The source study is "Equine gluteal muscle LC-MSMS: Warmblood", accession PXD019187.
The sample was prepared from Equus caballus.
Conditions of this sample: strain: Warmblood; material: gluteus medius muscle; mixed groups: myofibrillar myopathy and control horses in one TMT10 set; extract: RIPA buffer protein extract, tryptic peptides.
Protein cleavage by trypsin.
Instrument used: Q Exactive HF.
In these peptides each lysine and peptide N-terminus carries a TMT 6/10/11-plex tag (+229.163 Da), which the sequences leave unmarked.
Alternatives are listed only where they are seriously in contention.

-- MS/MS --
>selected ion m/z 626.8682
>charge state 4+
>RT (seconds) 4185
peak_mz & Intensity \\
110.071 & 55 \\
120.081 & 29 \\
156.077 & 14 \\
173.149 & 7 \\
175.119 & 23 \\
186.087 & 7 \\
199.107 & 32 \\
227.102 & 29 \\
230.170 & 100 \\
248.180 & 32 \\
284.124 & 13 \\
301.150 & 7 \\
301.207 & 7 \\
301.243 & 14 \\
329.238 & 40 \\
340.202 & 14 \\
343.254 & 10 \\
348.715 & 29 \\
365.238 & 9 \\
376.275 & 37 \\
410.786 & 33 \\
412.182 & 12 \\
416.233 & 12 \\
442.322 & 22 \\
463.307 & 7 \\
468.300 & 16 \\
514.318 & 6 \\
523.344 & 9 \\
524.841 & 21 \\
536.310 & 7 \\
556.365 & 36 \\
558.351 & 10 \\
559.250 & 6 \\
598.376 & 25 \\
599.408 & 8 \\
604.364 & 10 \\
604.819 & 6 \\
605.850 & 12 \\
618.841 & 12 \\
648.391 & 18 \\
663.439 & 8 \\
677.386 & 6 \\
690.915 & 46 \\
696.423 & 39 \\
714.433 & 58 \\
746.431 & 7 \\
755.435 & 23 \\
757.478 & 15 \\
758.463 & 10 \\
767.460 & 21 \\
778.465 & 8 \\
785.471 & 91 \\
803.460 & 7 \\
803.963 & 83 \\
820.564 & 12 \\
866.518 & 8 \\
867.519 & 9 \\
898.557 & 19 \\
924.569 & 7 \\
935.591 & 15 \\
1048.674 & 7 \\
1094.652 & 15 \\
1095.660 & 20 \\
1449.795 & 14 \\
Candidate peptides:
- VLNASAIPEGQFIDSKK (99%)
Mods: only the fixed ones | Elemental formula: C105[13C]12H193N24[15N]3O32 | Precursor error: -7.2 ppm | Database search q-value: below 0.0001 | Order not shown by the fragments: A4-S5, G10-Q11, S15-K16
Labelled peaks: 376.275 is y1 +K, 820.564 is y3 +SK, 410.786 is y3++, 935.591 is y4 +D, 468.300 is y4++, 1048.674 is y5 +I, 524.841 is y5++, 598.376 is y6++ +F, 690.915 is y8++ +GQ, 755.435 is y9++ +E, 803.963 is y10++ +P, 536.310 is y10+++, 329.238 is b1 +V, 442.322 is b2 +L, 556.365 is b3 +N, 714.433 is b5 +AS, 785.471 is b6 +A, 898.557 is b7 +I, 746.431 is y9-H2O++, 696.423 is b5-H2O, 767.460 is b6-H2O, 301.243 is a1, 757.478 is a6, 186.087 is int(NA), 199.107 is int(PE-CO), 227.102 is int(PE), 284.124 is int(PEG), 412.182 is int(PEGQ), 559.250 is int(PEGQF), 120.081 is F immonium, 230.170 is intact tag